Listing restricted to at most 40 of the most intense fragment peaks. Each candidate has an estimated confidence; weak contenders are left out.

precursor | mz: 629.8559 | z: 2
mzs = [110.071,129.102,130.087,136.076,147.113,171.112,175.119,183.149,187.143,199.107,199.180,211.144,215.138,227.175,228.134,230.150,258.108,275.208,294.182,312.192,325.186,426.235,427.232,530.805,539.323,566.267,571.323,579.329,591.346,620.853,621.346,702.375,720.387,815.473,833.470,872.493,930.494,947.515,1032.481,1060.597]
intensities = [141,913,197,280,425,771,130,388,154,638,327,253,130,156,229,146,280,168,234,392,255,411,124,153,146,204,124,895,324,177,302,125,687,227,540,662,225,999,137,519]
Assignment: TPLNIETNTKK
Posterior probability: 99%
Runners-up: none in contention
Chemical formula: C54H95N15O19; Calculated monoisotopic mass: 1257.6929 Da; Precursor error: +3.5 ppm; Matched intensity: 77%; Backbone bonds with an ion: 8 of 10; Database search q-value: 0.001; Neutral mass: 1257.697 Da; Termini: one end was not made by the enzyme; Order taken from the database: T7-T9
Peak labels: y8 at 947.52, y1-H2O at 129.10, y10^2 at 579.33, a2 at 171.11, y6 at 720.39, b2 at 199.11, y7 at 833.47, y9 at 1060.60, y1 at 147.11, b4 at 426.24, b3 at 312.19, internal PL-CO at 183.15, y5 at 591.35, precursor-NH3^2 at 621.35, internal PLN at 325.19, internal PL at 211.14, b3-H2O at 294.18, internal LN at 228.13, y8-NH3 at 930.49, y1-NH3 at 130.09, precursor-H2O^2 at 620.85, y2 at 275.21, y9^2 at 530.81, b5 at 539.32, internal TK at 230.15, y6-H2O at 702.38

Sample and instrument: In terms of species, the sample is from Maribacter sp. MAR_2009_72. Recorded for this sample: strain: MAR_2009_72 (DSM 29384); material: cells; medium: HaHa_100V with 0.3 g/L casamino acids; treatment: galactose; dose: 2 g/L; time: harvest at OD600 0.25. Protein cleavage by trypsin. How were the spectra acquired? On Q Exactive HF, using HCD.